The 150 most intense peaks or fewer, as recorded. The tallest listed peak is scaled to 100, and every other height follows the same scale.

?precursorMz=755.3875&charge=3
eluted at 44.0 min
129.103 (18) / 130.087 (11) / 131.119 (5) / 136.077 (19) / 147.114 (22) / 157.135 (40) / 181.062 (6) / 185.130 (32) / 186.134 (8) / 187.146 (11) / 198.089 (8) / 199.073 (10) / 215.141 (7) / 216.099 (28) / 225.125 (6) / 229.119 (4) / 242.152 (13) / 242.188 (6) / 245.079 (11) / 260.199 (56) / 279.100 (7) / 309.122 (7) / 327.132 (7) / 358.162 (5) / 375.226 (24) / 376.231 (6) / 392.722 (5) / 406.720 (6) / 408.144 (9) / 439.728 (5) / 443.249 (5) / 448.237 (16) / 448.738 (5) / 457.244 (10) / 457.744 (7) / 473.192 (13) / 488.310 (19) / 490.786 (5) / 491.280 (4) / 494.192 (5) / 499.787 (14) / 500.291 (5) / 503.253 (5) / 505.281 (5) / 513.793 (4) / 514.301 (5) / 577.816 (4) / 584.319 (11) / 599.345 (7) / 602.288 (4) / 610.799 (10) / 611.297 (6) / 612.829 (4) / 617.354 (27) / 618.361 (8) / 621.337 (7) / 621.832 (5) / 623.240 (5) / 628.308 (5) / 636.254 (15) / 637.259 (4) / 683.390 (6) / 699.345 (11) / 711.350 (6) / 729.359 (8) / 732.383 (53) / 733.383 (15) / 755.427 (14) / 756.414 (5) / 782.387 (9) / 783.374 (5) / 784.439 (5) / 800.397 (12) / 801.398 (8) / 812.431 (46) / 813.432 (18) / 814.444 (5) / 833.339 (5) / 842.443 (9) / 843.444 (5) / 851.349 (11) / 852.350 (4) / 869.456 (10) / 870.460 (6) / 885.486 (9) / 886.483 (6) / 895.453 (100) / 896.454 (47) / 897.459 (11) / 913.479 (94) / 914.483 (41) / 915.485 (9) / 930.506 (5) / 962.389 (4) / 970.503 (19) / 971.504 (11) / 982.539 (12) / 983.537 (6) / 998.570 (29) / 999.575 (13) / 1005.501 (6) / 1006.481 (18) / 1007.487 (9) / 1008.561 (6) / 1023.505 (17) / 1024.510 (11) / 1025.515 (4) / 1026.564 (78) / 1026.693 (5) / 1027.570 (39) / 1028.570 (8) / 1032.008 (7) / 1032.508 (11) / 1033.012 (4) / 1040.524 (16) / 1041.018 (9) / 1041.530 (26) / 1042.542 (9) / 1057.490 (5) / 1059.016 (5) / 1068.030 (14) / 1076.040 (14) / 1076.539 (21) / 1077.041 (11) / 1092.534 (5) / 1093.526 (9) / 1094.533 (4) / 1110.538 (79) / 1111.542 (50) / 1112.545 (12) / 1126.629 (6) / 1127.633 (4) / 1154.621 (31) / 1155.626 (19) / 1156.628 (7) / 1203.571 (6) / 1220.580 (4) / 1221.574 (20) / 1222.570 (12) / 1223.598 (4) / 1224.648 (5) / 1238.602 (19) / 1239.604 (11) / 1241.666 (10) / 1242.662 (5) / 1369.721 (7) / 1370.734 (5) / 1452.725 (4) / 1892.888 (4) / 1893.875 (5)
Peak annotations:
147.114	y1 +K
260.199	y2 +L
375.226	y3 +D
488.310	y4 +L
617.354	y5 +E
732.383	y6 +D
895.453	y7 +Y
1023.505	y8 +Q
1110.538	y9 +S
1238.602	y10 +Q
1452.725	y12 +TL
1040.524	y17^2
1076.040	y18^2 +A
185.130	b2 +IA
584.319	b5 +NER
683.390	b6 +V
812.431	b7 +E
406.720	b7^2
913.479	b8 +T
457.244	b8^2
1026.564	b9 +L
1154.621	b10 +Q
577.816	b10^2
1241.666	b11 +S
621.337	b11^2
1369.721	b12 +Q
129.103	y1-H2O
130.087	y1-NH3
242.188	y2-H2O
599.345	y5-H2O
1005.501	y8-H2O
1006.481	y8-NH3
503.253	y8-H2O^2
1092.534	y9-H2O
1220.580	y10-H2O
1221.574	y10-NH3
610.799	y10-H2O^2
782.387	y13-H2O^2
1032.008	y17-NH3^2
448.237	b8-H2O^2
1008.561	b9-H2O
157.135	a2
784.439	a7
885.486	a8
998.570	a9
1126.629	a10
187.146	int(TL-CO)
198.089	int(QS-H2O)
215.141	int(TL)
216.099	int(QS)
229.119	int(VE)
242.152	int(LQ)
245.079	int(DE)
279.100	int(YD)
358.162	int(DEL)
408.144	int(YDE)
473.192	int(DELD)
494.192	int(SQYD)
136.077	imm Y
186.134	b2 M+1
376.231	y3 M+1
448.738	b8-H2O^2 M+1
457.744	b8^2 M+1
611.297	y10-H2O^2 M+1
618.361	y5 M+1
733.383	y6 M+1
813.432	b7 M+1
886.483	a8 M+1
896.454	y7 M+1
897.459	y7 M+2
914.483	b8 M+1
915.485	b8 M+2
999.575	a9 M+1
1007.487	y8-NH3 M+1
1024.510	y8 M+1
1025.515	y8 M+2
1027.570	b9 M+1
1028.570	b9 M+2
1032.508	y17-NH3^2 M+1
1033.012	y17-NH3^2 M+2
1041.018	y17^2 M+1
1076.539	y18^2 M+1
1077.041	y18^2 M+2
1111.542	y9 M+1
1112.545	y9 M+2
1127.633	a10 M+1
1155.626	b10 M+1
1156.628	b10 M+2
1222.570	y10-NH3 M+1
1239.604	y10 M+1
1242.662	b11 M+1
1370.734	b12 M+1
Top hit: IANERVETLQSQYDELDLK
ID confidence: firm
Elemental formula: C97H158N26O36 | Calculated monoisotopic mass: 2263.1332 Da | Mass error: +3.3 ppm | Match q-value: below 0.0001 | Precursor neutral mass: 2263.141 Da

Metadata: Enzymatic digestion was performed using trypsin. Recorded with HCD fragmentation (instrument: Orbitrap Exploris 480).